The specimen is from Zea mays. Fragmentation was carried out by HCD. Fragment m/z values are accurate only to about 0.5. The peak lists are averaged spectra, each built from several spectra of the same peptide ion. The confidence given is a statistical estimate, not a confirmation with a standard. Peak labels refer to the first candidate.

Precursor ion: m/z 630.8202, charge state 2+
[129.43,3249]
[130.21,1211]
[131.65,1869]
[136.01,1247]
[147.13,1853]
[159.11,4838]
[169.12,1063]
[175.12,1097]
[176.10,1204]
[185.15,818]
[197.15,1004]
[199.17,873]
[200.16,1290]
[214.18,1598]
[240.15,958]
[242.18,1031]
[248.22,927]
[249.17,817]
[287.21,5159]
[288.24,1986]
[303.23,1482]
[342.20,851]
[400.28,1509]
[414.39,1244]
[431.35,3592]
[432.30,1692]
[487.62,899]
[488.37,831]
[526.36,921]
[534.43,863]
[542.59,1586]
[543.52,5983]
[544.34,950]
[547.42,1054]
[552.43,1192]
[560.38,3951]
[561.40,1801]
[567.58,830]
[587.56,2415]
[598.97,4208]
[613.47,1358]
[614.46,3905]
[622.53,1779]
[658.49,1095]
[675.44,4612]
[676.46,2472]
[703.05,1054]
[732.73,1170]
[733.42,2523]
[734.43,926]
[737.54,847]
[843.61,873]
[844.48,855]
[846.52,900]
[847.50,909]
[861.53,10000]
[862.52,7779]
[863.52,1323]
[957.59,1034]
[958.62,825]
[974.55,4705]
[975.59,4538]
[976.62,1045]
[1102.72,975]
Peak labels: 147.13 = y1; 287.21 = b3; 303.23 = y2; 400.28 = b4; 431.35 = y3; 560.38 = y4; 561.40 = y4 isotope; 587.56 = y9(2+); 675.44 = y5; 676.46 = y5 isotope; 861.53 = y6; 957.59 = y7-NH3; 974.55 = y7; 1102.72 = y8
Sequences that fit:
- SAQLWDEQRK (secure)
Modified residues: none
Matched intensity: 35%